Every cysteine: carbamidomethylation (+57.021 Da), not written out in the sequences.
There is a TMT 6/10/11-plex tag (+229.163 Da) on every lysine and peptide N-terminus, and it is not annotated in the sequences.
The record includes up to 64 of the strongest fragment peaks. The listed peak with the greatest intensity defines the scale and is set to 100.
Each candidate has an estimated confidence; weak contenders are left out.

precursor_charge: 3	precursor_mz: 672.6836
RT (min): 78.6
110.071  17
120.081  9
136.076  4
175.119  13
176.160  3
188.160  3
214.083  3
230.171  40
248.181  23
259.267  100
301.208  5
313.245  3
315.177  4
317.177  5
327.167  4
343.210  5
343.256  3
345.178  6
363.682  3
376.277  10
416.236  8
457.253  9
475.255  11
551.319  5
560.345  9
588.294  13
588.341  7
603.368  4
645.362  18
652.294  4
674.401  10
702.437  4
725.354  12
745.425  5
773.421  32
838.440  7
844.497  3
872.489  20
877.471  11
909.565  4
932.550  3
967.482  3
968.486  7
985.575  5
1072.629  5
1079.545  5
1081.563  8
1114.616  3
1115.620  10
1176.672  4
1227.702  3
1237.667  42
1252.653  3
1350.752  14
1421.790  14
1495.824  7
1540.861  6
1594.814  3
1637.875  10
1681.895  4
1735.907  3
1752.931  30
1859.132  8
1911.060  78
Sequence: MNIGQVLELHM[+15.9949]GMAAR (low) / MNIGQVLELHMGM[+15.9949]AAR (low)
From protein: DNA-directed RNA polymerase subunit beta (rpoB, P37870)
Protein's organism: Bacillus subtilis
Assigned peaks, assuming the first: 230.171 (intact tag), 773.421 (b5+), 872.489 (b6+), 645.362 (b4+), 110.071 (imm(H)), 175.119 (y1+), 588.294 (y6-CH4SO+), 725.354 (y7-CH4SO+), 475.255 (b2+), 560.345 (a3+), 838.440 (y8-CH4SO+), 588.341 (b3+), 985.575 (b7+), 745.425 (a5+), 652.294 (y6+), 967.482 (y9-CH4SO+), 844.497 (a6+), 1114.616 (b8+), 1227.702 (b9+)

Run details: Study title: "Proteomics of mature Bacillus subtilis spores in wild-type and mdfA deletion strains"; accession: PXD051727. The biological material was derived from Bacillus subtilis PY79. Sample conditions: strain: PY79; material: mature spores; extract: high pH reversed-phase peptide fraction; fraction: 7. Protein digestion was performed with trypsin. Spectra were acquired on Orbitrap Fusion.